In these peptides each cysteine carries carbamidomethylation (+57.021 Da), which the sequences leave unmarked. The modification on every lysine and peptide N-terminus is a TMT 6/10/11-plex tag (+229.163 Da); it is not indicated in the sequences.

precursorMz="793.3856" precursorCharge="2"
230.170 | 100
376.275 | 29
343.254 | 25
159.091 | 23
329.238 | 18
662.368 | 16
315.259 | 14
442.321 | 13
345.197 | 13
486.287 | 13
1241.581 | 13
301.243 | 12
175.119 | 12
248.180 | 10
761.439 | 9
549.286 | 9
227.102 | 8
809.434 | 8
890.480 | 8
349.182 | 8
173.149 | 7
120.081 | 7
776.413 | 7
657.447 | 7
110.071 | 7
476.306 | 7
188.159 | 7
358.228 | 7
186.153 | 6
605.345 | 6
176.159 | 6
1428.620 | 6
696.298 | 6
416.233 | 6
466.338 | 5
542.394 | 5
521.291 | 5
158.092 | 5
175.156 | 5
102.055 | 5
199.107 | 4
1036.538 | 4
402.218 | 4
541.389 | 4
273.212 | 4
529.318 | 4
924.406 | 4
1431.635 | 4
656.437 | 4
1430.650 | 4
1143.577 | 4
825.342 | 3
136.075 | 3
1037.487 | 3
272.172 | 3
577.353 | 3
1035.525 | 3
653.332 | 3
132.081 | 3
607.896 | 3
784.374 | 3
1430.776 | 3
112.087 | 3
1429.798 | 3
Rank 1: DGFLVEMSESSR
Match probability: 99%
Monoisotopic mass: 1584.7657 Da | Share of listed intensity explained: 41% | Bonds covered: 8 of 11 | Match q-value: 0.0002 | From protein: Active breakpoint cluster region-related protein (Abr, Q5SSL4) | Position in protein: 305-316 | Taxon: Mus musculus | Precursor neutral mass: 1584.757 Da | Order not shown by the fragments: M7-E9
Peak annotations:
102.055	immonium E
112.087	immonium R-17
120.081	immonium F
158.092	y1-17
175.119	y1
230.170	cleaved tag
345.197	b1
349.182	y3
402.218	b2
521.291	a3
549.286	b3
662.368	b4
696.298	y6
761.439	b5
825.342	y7
890.480	b6
924.406	y8
1037.487	y9
1241.581	y11

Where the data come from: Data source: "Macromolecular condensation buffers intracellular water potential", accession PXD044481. Species of origin: Mus musculus. Digestion was done with trypsin. Note that the data were acquired on Q Exactive with HCD fragmentation.